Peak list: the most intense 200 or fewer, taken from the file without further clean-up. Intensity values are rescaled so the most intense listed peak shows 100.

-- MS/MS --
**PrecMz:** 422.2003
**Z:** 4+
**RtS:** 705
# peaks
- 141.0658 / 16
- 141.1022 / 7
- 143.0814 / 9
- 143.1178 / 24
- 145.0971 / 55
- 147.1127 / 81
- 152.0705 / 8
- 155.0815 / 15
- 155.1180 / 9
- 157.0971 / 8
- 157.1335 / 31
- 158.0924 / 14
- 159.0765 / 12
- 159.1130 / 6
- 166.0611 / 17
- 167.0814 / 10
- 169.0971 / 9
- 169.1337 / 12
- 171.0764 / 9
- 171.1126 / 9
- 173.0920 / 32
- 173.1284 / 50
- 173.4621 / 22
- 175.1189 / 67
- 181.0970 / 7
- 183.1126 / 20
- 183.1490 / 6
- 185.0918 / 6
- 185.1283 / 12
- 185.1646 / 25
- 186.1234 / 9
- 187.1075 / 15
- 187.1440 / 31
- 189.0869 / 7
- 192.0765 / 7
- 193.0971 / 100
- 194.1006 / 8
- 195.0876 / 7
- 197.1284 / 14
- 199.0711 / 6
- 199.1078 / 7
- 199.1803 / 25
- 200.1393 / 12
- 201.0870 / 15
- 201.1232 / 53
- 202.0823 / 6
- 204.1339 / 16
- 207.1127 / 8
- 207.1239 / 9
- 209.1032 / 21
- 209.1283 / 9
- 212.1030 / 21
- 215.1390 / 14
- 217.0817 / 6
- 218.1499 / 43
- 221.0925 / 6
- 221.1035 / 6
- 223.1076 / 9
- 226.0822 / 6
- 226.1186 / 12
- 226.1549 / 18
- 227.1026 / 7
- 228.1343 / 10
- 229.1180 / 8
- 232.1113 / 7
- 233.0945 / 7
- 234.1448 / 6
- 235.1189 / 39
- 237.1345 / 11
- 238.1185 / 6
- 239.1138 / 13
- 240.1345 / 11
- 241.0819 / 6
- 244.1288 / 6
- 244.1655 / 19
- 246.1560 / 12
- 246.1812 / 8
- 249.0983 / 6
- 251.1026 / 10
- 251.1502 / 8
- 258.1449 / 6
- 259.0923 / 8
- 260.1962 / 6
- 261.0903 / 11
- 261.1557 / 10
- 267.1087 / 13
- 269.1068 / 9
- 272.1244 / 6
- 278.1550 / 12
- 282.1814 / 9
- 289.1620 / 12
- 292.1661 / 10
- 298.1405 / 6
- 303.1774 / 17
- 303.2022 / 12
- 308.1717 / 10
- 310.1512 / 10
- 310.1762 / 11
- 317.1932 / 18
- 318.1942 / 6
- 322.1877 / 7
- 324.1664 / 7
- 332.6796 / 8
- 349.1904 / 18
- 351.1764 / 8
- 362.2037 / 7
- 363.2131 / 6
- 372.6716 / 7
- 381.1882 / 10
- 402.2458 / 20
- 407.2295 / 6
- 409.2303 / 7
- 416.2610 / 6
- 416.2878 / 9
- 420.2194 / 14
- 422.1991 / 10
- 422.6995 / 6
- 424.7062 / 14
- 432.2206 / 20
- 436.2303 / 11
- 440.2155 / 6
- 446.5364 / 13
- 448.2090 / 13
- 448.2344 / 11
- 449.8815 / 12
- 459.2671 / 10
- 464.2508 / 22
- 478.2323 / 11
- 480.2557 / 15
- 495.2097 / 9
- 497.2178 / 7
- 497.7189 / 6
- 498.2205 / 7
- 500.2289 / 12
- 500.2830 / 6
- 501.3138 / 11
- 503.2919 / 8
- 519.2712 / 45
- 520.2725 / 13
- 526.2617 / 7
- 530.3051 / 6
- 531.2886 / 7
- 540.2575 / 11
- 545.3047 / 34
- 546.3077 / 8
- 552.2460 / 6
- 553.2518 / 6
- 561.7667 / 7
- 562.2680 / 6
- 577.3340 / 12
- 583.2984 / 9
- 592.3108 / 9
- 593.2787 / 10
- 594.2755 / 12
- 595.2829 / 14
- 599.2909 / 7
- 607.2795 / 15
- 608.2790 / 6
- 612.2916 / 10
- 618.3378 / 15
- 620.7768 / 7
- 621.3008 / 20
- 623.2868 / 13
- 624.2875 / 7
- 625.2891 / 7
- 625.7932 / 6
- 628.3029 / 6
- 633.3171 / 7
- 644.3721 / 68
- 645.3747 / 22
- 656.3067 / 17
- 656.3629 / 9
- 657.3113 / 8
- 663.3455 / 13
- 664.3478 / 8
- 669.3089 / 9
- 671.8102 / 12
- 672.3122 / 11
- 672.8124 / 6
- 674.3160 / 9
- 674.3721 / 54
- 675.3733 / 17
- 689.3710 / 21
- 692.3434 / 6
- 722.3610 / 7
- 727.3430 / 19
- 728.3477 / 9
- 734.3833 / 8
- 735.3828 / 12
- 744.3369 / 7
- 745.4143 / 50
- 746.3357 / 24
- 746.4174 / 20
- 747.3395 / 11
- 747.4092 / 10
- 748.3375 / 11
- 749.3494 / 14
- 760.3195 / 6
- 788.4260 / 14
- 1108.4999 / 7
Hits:
1. GYKPHMEVHEEMAK, 90%
PTMs: none
Chemical formula: C73H112N20O22S2
Monoisotopic mass: 1684.7701 Da
Bond coverage: 10 of 13
Ion assignments:
| m/z | ion |
|---|---|
| 147.1127 | y1+ |
| 193.0971 | a2+ |
| 194.1006 | a2+ isotope |
| 200.1393 | y2-H2O+ |
| 201.1232 | y2-NH3+ |
| 218.1499 | y2+ |
| 221.0925 | b2+ |
| 349.1904 | b3+ |
| 372.6716 | y6++ |
| 422.1991 | prec++++ |
| 446.5364 | b11+++ |
| 478.2323 | y4+ |
| 540.2575 | b9++ |
| 552.2460 | y9++ |
| 583.2984 | b5+ |
| 607.2795 | y5+ |
| 608.2790 | y5+ isotope |
| 620.7768 | y10++ |
| 744.3369 | y6+ |

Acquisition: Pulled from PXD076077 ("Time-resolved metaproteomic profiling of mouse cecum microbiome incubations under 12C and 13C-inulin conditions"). enzyme=trypsin. Note that the data were acquired on Orbitrap Fusion with HCD fragmentation.